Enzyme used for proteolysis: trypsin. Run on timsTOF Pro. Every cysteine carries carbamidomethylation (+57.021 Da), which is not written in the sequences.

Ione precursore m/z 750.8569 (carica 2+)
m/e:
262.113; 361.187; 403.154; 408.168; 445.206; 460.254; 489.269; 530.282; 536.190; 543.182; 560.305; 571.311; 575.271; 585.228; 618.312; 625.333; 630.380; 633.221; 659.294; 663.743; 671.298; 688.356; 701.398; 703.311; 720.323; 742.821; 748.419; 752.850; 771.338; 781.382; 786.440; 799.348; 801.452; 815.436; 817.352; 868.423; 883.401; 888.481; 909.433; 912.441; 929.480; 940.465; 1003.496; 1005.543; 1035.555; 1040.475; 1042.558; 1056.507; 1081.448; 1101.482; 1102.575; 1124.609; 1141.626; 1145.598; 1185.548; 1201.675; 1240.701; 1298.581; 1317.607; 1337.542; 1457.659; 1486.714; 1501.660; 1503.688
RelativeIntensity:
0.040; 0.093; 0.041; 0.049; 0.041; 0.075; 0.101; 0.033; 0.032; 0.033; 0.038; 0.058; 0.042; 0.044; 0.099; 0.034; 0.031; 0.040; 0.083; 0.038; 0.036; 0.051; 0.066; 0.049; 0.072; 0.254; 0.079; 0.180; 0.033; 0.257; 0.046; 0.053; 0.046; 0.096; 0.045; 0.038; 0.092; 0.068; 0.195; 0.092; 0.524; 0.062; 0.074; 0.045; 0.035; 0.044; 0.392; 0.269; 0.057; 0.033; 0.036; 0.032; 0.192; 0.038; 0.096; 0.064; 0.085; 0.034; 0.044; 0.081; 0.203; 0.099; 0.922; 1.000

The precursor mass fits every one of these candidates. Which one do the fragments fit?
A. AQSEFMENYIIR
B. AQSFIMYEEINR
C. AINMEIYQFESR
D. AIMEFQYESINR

D: AIMEFQYESINR. Per candidate, the matched b and y ions number 0 for A, 0 for B, 0 for C and 8 for D.

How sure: firm, 99%
Peak annotations: 445.206 (b4), 489.269 (y4), 618.312 (y5), 703.311 (b6-NH3), 720.323 (b6), 781.382 (y6), 883.401 (b7), 909.433 (y7), 1056.507 (y8), 1081.448 (b9-H2O), 1185.548 (y9), 1298.581 (y10-H2O)
Probable second peptide in the scan: FNVVINNNAEVLR/2 at m/z 751.41, with 361.187 (b3), 460.254 (b4), 815.436 (y7), 1042.558 (y9), 1141.626 (y10)